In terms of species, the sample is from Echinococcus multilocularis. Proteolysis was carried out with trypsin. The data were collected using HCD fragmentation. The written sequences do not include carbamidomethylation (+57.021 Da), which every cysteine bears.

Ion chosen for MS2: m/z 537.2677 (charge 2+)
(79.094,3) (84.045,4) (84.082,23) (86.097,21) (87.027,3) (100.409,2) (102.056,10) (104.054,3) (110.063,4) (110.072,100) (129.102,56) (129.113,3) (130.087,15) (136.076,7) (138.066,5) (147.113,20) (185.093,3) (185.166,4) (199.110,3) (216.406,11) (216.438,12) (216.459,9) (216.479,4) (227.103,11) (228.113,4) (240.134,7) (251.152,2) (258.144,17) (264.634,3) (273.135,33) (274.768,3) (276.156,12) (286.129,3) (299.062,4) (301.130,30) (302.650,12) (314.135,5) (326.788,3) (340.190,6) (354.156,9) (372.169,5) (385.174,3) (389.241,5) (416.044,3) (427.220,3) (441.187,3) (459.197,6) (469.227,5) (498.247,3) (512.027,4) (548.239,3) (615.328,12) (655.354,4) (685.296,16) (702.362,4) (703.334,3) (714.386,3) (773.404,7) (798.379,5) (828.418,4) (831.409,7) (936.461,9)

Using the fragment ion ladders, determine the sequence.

With m/z 537.2677 and charge 2+, the precursor has a neutral mass of 1072.521 Da.

From the C-terminus, the y series, with water plus one proton (19.018) as its origin:
y1 147.113: +128.095 = K
y2 276.156: +129.043 = E
y3 389.241: +113.085 = L/I
y5 615.328: +226.087 = possibly E + P (order not shown)
y6 702.362: +87.034 = S
y7 773.404: +71.042 = A
y8 936.461: +163.057 = Y
Difference between MH+ and the last y ion: 137.07 = H

Beginning at a proton (1.007), read the b ions from the N-terminus:
b2 301.130: +300.123 = possibly H + Y, or N + W (order not shown)
b3 372.169: +71.039 = A
b4 459.197: +87.028 = S
b6 685.296: +226.099 = possibly E + P (order not shown)
b7 798.379: +113.083 = L/I
Final b -> MH+ less water: 257.14 = possibly E + K, or R + T (order not shown)

Sequence with mass gaps: HYAS<226.099>LEK. Any L could be I.

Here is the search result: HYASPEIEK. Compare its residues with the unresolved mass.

Gap 226.099 -> PE (226.095)
The peptide's calculated mass is 1072.519 Da.

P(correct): 99%
Peak identities: 84.045 is Imm-E-H2O, 84.082 is Imm-K-NH3, 86.097 is Imm-L/I, 102.056 is Imm-E, 110.072 is Imm-H, 129.102 is y1-H2O, 130.087 is y1-NH3, 136.076 is Imm-Y, 147.113 is y1, 185.093 is internal-SP, 199.110 is internal-PE-CO, 227.103 is internal-PE, 258.144 is y2-H2O, 273.135 is a2, 276.156 is y2, 301.130 is b2, 314.135 is internal-SPE, 340.190 is internal-PEI, 354.156 is b3-H2O, 372.169 is b3, 385.174 is internal-ASPE, 389.241 is y3, 427.220 is internal-SPEI, 441.187 is b4-H2O, 459.197 is b4, 469.227 is internal-PEIE, 615.328 is y5, 685.296 is b6, 702.362 is y6, 773.404 is y7, 798.379 is b7, 936.461 is y8